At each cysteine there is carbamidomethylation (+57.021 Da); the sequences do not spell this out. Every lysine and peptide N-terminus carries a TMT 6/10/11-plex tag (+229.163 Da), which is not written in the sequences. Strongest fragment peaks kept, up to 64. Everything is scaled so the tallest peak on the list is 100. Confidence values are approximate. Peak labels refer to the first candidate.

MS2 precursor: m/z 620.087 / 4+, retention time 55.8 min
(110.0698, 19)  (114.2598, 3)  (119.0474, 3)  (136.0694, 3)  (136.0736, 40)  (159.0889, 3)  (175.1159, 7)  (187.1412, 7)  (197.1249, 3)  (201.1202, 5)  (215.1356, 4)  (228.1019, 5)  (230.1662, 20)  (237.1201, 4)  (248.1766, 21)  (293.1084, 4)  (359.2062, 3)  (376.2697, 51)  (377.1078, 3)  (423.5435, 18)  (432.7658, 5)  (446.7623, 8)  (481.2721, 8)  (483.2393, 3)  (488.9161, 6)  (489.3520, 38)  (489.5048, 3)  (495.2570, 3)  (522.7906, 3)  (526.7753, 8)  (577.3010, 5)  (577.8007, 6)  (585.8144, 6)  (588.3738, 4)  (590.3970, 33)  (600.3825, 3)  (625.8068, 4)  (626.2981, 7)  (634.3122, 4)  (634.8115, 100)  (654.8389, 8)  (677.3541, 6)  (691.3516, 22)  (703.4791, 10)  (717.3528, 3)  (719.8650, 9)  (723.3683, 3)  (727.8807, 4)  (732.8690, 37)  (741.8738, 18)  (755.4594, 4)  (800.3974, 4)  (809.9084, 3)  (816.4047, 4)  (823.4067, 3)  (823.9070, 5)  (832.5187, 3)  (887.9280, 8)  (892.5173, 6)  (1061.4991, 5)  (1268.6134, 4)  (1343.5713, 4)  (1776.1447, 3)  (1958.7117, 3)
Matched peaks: {"376.2697": "y1", "489.3520": "y2", "590.3970": "y3", "703.4791": "y4", "832.5187": "y5", "755.4594": "b4", "892.5173": "b5", "446.7623": "b5(2+)", "526.7753": "b6(2+)", "577.3010": "b7(2+)", "1268.6134": "b8", "634.8115": "b8(2+)", "423.5435": "b8(3+)", "691.3516": "b9(2+)", "741.8738": "b10(2+)", "823.4067": "b11(2+)", "887.9280": "b12(2+)", "625.8068": "b8-H2O(2+)", "626.2981": "b8-NH3(2+)", "732.8690": "b10-H2O(2+)", "187.1412": "int(LT-CO)", "197.1249": "int(LT-H2O)", "215.1356": "int(LT)", "293.1084": "int(YE)", "377.1078": "int(CTD)", "110.0698": "imm H", "136.0736": "imm Y", "230.1662": "whole tag", "577.8007": "b7(2+) 13C", "823.9070": "b11(2+) 13C"}
Match: RLQQHCTDLTYELTLK, probability 99%
Modified residues: only the fixed ones
Protein: Coiled-coil domain-containing protein 92 (Ccdc92, Q8VDN4)
Protein's organism: Mus musculus
Precursor neutral mass: 2476.319 Da

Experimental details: The sample was prepared from Mus musculus. Recorded for this sample: run type: fraction series; material: striatum; mixed conditions: vehicle + L-dopa and sitagliptin + L-dopa; fraction: fraction 07. The peptides come from proteins digested with trypsin. Instrument: Orbitrap Exploris 240 (fragmentation by HCD).